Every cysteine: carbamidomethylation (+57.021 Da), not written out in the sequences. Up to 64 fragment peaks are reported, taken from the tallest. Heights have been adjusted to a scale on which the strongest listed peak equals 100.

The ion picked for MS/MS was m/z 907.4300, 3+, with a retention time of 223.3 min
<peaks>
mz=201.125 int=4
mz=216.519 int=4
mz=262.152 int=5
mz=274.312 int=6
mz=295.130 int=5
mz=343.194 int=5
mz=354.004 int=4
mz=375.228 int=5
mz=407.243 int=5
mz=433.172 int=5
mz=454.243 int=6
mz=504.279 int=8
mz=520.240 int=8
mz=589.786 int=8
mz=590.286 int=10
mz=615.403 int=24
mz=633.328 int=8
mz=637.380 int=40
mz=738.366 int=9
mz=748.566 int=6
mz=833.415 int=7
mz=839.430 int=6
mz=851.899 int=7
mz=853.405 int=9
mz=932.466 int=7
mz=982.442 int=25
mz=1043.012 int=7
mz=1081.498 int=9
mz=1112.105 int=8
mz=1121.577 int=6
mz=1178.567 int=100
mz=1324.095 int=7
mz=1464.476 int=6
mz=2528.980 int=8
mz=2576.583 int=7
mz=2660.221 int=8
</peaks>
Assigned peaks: a2 at 201.125 | y2 at 262.152 | y3 at 375.228 | y4 at 504.279 | b4 at 520.240 | y10++ at 589.786 | y10++ 13C at 590.286 | b5 at 633.328 | y6 at 738.366 | y7 at 853.405 | b8 at 932.466 | y8 at 982.442 | y9 at 1081.498 | y10 at 1178.567
Putative IDs: {"DLYQLVEAFANDYPVEDYAELSR": "high"}
PTMs: none
Chemical formula: C123H178N28O42
Calculated mass: 2719.2653 Da
Error: +1.0 ppm
Bond coverage: 11 of 22
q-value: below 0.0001
Protein: Protein phosphatase fem-2 (fem-2, P49594)
Organism: Caenorhabditis elegans
Measured neutral mass: 2719.268 Da
Stretches of unproven order: D1-Q4, V6-A8, F9-Y13, Y18-A19, S22-R23

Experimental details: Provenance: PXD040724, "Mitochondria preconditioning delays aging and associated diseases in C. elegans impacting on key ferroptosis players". The sample derives from Caenorhabditis elegans. Sample details: material: whole worms; extract: tryptic digest of worm lysate. The peptides come from proteins digested with trypsin. Spectrometer: Q Exactive.